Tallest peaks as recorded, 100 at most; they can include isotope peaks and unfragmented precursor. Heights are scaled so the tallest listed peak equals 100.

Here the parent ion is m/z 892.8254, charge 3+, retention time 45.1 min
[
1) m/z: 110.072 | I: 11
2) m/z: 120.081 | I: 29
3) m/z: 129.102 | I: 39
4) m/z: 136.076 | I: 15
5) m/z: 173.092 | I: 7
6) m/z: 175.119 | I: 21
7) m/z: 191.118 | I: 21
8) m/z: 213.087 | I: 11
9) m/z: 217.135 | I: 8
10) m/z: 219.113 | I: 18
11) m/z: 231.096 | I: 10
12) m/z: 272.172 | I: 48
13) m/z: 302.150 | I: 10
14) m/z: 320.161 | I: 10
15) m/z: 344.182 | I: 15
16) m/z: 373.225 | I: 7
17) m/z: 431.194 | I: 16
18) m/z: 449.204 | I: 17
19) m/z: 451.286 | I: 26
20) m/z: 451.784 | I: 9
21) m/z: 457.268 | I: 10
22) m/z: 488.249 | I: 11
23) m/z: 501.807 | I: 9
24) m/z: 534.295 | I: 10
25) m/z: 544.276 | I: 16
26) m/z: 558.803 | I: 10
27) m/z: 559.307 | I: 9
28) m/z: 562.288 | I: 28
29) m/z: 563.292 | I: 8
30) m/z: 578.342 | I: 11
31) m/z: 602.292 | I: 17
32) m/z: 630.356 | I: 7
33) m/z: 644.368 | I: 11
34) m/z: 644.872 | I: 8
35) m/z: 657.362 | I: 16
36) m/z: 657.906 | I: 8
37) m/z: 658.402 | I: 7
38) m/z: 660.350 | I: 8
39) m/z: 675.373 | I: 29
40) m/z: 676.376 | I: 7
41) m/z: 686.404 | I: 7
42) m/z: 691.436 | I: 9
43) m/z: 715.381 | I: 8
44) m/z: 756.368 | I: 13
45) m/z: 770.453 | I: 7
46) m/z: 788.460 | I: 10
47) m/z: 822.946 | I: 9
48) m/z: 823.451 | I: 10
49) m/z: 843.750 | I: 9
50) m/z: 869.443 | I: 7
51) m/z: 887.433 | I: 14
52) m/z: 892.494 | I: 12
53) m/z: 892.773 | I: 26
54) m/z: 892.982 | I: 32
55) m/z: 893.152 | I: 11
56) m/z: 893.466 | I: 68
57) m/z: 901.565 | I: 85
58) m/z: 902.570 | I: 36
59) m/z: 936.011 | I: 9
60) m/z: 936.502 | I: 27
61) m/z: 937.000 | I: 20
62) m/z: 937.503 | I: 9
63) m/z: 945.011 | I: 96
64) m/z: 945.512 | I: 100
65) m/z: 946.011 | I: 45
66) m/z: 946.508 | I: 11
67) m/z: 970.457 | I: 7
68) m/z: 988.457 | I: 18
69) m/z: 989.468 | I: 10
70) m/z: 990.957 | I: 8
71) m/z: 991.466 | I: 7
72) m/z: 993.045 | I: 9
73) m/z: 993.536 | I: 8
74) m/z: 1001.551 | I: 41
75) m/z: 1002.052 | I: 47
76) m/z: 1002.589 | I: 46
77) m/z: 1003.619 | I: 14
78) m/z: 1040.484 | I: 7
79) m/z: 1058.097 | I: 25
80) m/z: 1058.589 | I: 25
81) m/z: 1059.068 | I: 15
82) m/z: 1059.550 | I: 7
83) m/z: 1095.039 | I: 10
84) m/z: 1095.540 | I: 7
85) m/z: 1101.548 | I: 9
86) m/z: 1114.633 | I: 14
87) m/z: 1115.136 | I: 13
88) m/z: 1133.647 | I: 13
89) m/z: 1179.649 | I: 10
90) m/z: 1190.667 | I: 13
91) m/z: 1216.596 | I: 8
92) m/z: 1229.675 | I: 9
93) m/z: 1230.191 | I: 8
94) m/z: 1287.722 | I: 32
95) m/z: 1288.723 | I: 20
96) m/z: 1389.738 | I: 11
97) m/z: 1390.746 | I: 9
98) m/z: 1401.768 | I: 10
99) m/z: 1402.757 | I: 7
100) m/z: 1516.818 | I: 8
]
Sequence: AFTELLLPFKDNPGMTPLLQFKR
Estimated confidence: 99%
Close rivals: none
Mass error: +1.3 ppm
Intensity explained: 66%
Backbone bonds with an ion: 17 of 22
Protein match: TPR repeat-containing protein (Amuc_0316, B2UMV2)
Location: 137-159
Taxon: Akkermansia muciniphila
Precursor neutral mass: 2675.454 Da
Residues the ladder does not order: A1-F2, P8-F9, P17-L18, Q20-K22
Matched peaks: 945.512 is y16(2+) 13C, 945.011 is y16(2+), 901.565 is y7, 1002.052 is y17(2+) 13C, 946.011 is y16(2+) 13C2, 1001.551 is y17(2+), 902.570 is y7 13C, 1287.722 is y11, 675.373 is b6, 120.081 is imm(F), 562.288 is b5, 936.502 is y16-NH3(2+), 451.286 is y7(2+), 1058.097 is y18(2+), 191.118 is a2, 175.119 is y1, 937.000 is y16-NH3(2+) 13C, 1288.723 is y11 13C, 219.113 is b2, 602.292 is int. PFKDN, 449.204 is b4, 544.276 is b5-H2O, 431.194 is b4-H2O, 657.362 is b6-H2O, 344.182 is int. TEL, 1114.633 is y19(2+), 1115.136 is y19(2+) 13C, 1190.667 is y10, 1133.647 is y9, 213.087 is int. TE-H2O, 644.368 is y11(2+), 578.342 is y4, 488.249 is int. PFKD, 1389.738 is b12, 946.508 is y16(2+) 13C3, 823.451 is y14(2+) 13C, 534.295 is a5, 1401.768 is y12, 231.096 is int. TE, 320.161 is b3, 788.460 is b7, 457.268 is int. TELL, 302.150 is b3-H2O, 501.807 is y8(2+), 691.436 is y5, 993.045 is y17-NH3(2+), 937.503 is y16-NH3(2+) 13C2, 1229.675 is y21(2+), 936.011 is y16-H2O(2+), 1390.746 is b12 13C, 451.784 is y7(2+) 13C, 822.946 is y14(2+), 217.135 is y3-NH3(2+), 1516.818 is y13, 644.872 is y11(2+) 13C, 563.292 is b5 13C, 676.376 is b6 13C, 373.225 is int. PFK, 770.453 is b7-H2O

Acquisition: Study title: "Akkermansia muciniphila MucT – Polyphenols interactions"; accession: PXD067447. Species sampled: Akkermansia muciniphila ATCC BAA-835. Sample details: strain: MucT (ATCC BAA-835); material: cells; medium: basal medium; treatment: vehicle control; time: 12 h. Proteins were cut into peptides with trypsin. Setup: Orbitrap Exploris 480, HCD.